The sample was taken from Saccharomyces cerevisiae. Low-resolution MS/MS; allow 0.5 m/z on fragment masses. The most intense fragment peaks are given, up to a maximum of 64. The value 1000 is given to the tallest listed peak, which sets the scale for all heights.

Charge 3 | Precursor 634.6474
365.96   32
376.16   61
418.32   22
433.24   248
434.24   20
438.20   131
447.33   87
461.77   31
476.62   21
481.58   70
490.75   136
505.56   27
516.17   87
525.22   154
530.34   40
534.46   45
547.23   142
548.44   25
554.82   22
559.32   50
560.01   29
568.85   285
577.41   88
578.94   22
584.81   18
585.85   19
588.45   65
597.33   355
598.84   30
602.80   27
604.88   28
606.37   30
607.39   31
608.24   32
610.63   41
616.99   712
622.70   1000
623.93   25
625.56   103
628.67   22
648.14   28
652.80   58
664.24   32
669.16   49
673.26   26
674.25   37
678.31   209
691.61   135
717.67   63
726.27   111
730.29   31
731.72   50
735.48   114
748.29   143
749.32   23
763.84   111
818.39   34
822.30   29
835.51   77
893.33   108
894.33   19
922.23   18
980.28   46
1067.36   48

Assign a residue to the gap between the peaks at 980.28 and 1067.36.
Gap of 87.08 observed, consistent with residue mass 87.03 for serine (S).

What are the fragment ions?
ion	m/z
y1 +K[+229.1629]	376.16
y2 +G	433.24
y3 +N	547.23
y6 +GGS	748.29
y7 +S	835.51
y8^2 +S	461.77
b3 +[+229.1629]-EAM[+15.9949]	577.41
b4 +A	648.14
b6 +SS	822.30
b7 +A	893.33
b7^2	447.33
b8 +S	980.28
b8^2	490.75
b9 +S	1067.36
b13^2	678.31
y7-17	818.39
b9-18^2	525.22
b10-18^2	568.85
b11-18^2	597.33
b14-18^2	726.27
b14^2 or b5	735.48
y2 M+1	434.24
y6 M+1	749.32
b7 M+1	894.33

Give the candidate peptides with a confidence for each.
[+229.1629]-EAM[+15.9949]ASSASSSGGSNGK[+229.1629] (confidence 0.99)

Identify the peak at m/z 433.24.
m/z 433.24 is assigned as y2, that is, the last 2 residues (GK), charge 1+.

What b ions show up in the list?
b3, b4, b6, b7, b8, b9 and b13.